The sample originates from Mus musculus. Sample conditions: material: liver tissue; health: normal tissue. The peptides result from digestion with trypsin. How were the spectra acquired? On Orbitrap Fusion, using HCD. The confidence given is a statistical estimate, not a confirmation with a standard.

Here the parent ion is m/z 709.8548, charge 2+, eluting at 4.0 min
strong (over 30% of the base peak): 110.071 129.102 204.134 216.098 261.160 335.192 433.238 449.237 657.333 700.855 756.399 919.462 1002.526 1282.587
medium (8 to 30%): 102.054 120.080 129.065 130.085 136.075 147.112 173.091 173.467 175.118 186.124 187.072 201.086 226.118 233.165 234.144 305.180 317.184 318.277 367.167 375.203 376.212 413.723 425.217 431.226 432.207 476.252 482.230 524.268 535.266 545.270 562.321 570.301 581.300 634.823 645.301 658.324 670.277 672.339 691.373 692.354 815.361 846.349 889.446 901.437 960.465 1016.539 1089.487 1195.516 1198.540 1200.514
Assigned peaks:
102.054 → a1
110.071 → Imm-H
129.102 → y1-18
130.085 → y1-17
136.075 → Imm-Y
147.112 → y1
186.124 → y2-18
187.072 → b2
204.134 → y2
305.180 → y3
376.212 → y4
433.238 → y5
482.230 → b4-18
570.301 → y6
581.300 → y10^2
645.301 → b5-18
657.333 → y7
700.855 → parent-18^2
756.399 → y8
901.437 → y9-18
919.462 → y9
1198.540 → b11-17
Best match: EGAK[GG]YVSHGATGK
Match confidence: secure, 99%
Modified residues: a diglycine remnant of ubiquitin on K4 | Formula: C60H95N19O21 | Calculated mass: 1417.6950 Da | Precursor mass error: +0.0 ppm | Intensity explained: 44% | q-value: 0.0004 | Measured neutral mass: 1417.695 Da | Residues the ladder does not order: E1-G2